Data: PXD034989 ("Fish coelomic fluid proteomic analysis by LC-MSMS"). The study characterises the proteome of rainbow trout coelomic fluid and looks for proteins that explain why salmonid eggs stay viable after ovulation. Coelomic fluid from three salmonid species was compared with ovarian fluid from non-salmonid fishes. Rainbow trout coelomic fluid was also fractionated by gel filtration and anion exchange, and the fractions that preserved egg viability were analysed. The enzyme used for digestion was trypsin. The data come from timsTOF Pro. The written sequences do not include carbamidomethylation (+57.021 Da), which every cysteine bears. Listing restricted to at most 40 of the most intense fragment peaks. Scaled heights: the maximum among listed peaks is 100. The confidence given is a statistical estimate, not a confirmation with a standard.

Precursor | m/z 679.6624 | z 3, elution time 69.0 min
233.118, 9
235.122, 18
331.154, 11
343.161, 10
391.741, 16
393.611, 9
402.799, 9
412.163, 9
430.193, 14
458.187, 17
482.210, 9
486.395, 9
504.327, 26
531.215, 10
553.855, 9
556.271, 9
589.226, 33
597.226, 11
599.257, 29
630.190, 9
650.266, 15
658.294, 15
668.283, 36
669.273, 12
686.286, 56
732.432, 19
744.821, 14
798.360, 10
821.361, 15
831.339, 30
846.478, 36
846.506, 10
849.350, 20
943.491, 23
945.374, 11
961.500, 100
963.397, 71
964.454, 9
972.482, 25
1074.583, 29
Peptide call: HPNYSSYNIDNDIMLIK, secure, 99%
Mass error: -1.0 ppm
Intensity explained: 71%
Cleavages seen: 9 of 16
Residues the ladder does not order: H1-P2, N3-S5, D12-I13, M14-K17
Fragment assignments: b2 at 235.122, b3-H2O at 331.154, internal-NID at 343.161, internal-IDND at 458.187, b8^2+ at 482.210, y4 at 504.327, b5 at 599.257, a6 at 658.294, b6-H2O at 668.283, b6-NH3 at 669.273, b6 at 686.286, y6 at 732.432, a7 at 821.361, b7-H2O at 831.339, y7 at 846.478, b7 at 849.350, y8-H2O at 943.491, b8-H2O at 945.374, y8 at 961.500, b8 at 963.397, y9 at 1074.583